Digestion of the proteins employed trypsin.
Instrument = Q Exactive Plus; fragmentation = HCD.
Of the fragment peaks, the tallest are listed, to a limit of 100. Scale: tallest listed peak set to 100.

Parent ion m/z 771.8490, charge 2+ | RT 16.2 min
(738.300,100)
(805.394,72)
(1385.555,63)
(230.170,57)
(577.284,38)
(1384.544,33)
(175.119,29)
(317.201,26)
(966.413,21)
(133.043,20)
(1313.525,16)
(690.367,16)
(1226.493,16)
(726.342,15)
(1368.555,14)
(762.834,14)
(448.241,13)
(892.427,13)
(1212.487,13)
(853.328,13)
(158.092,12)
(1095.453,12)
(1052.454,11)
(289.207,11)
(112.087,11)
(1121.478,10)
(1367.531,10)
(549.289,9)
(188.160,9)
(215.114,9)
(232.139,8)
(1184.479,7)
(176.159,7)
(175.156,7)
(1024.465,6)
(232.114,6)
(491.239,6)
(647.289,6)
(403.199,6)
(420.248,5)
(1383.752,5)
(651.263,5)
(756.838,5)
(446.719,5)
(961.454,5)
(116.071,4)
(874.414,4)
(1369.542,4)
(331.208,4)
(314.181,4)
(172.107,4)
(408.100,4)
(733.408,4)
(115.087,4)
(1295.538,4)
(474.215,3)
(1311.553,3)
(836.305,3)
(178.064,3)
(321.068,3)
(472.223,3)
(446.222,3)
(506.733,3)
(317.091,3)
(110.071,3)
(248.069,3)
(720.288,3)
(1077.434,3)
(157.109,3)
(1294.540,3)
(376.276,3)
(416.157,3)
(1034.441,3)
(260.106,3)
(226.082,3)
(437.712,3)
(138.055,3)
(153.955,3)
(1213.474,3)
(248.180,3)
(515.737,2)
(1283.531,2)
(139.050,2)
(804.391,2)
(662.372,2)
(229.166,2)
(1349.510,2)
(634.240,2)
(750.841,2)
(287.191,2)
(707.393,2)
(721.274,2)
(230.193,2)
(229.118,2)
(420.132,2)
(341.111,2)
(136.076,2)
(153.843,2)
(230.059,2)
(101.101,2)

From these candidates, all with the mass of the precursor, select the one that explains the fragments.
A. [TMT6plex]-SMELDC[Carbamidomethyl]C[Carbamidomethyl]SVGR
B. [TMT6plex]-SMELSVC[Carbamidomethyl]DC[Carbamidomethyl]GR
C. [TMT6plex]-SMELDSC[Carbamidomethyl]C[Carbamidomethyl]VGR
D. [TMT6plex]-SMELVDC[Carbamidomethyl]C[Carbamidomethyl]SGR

C; [TMT6plex]-SMELDSC[Carbamidomethyl]C[Carbamidomethyl]VGR.

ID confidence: 99%
Ion assignments: 112.09 (imm. R-NH3); 133.04 (imm. C(cam)); 157.11 (y1-H2O); 158.09 (y1-NH3); 175.12 (y1); 215.11 (y2-NH3); 229.12 (internal LD); 230.06 (internal SC[Carbamidomethyl]-H2O); 230.17 (tag ion); 232.14 (y2); 248.07 (internal SC[Carbamidomethyl]); 260.11 (internal C[Carbamidomethyl]V); 289.21 (a1); 314.18 (y3-NH3); 317.20 (b1); 321.07 (internal C[Carbamidomethyl]C[Carbamidomethyl]); 331.21 (y3); 408.10 (internal SC[Carbamidomethyl]C[Carbamidomethyl]); 420.25 (a2); 448.24 (b2); 474.22 (y4-NH3); 491.24 (y4); 549.29 (a3); 577.28 (b3); 634.24 (y5-NH3); 651.26 (y5); 662.37 (a4); 690.37 (b4); 720.29 (y6-H2O); 721.27 (y6-NH3); 738.30 (y6); 805.39 (b5); 836.31 (y7-NH3); 853.33 (y7); 874.41 (b6-H2O); 892.43 (b6); 966.41 (y8); 1024.47 (a7); 1034.44 (b7-H2O); 1052.45 (b7); 1077.43 (y9-H2O); 1095.45 (y9); 1212.49 (b8); 1226.49 (y10); 1311.55 (b9)